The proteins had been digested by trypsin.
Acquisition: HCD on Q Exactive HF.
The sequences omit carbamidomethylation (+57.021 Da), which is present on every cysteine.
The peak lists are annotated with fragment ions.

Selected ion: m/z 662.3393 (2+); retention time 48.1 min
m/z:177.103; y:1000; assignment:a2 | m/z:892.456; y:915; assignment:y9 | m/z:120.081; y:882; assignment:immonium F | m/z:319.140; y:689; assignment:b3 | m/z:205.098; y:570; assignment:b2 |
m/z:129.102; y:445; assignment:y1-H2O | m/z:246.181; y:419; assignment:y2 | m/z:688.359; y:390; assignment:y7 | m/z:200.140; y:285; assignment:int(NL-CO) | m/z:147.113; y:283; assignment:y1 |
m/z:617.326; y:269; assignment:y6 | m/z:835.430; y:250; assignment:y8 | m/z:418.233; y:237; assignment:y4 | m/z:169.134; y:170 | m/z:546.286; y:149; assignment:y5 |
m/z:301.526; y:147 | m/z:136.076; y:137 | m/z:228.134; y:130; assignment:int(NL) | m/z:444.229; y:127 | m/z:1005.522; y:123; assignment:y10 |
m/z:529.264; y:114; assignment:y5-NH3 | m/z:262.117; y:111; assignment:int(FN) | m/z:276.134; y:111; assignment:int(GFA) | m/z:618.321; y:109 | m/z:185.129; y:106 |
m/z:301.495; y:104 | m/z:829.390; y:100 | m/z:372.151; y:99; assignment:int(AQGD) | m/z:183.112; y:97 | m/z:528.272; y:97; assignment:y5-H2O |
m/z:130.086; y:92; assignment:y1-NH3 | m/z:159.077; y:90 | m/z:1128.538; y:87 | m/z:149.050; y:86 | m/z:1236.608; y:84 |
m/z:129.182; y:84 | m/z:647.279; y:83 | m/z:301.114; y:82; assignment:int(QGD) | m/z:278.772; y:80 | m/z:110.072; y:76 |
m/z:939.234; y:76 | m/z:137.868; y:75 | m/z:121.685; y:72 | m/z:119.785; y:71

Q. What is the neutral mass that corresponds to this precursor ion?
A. From (m/z − 1.00728) × 2 we get 1322.664 Da.

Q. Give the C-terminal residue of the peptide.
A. Lysine, i.e. K.

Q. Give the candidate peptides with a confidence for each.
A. GFNLGFAAQGDVK (0.99)

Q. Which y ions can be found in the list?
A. y1, y2, y4, y5, y6, y7, y8, y9 and y10.